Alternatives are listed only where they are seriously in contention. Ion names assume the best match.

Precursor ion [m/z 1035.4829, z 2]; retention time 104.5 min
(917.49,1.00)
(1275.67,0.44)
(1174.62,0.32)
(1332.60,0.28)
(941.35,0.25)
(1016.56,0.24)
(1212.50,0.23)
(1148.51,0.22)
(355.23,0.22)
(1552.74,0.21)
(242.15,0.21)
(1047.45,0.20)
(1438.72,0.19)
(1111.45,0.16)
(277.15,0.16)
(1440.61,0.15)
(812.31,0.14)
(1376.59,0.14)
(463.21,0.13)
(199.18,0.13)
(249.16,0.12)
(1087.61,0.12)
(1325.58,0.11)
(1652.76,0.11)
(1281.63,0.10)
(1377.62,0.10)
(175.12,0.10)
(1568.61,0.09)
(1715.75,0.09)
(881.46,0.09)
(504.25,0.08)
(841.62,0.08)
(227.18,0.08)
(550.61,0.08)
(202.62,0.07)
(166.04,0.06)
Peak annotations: 175.12 -> y1, 199.18 -> a2, 227.18 -> b2, 355.23 -> b3, 463.21 -> y3, 504.25 -> int. FQDL, 812.31 -> y6, 941.35 -> y7, 1016.56 -> b9, 1047.45 -> y9-CH4SO, 1111.45 -> y9, 1148.51 -> y10-CH4SO, 1212.50 -> y10, 1325.58 -> y11, 1440.61 -> y12, 1715.75 -> y14
Best hit: LLQFQDLTGIESM[+15.9949]DQC[+57.0215]R
Probability correct: 0.99
Modifications: oxidation on M13 and carbamidomethylation on C16 | Molecular formula: C86H140N24O31S2 | Precursor mass error: -2.2 ppm | Cleavages seen: 11 of 16 | Protein match: FAS-associated factor 2 (FAF2, Q96CS3) | Order not shown by the fragments: F4-Q5, S12-D14, Q15-C16

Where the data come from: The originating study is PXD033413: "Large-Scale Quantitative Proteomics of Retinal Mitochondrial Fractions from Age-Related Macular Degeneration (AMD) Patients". Material from Homo sapiens was analysed. For digestion, trypsin was used. The instrument in this experiment was Orbitrap Fusion Lumos.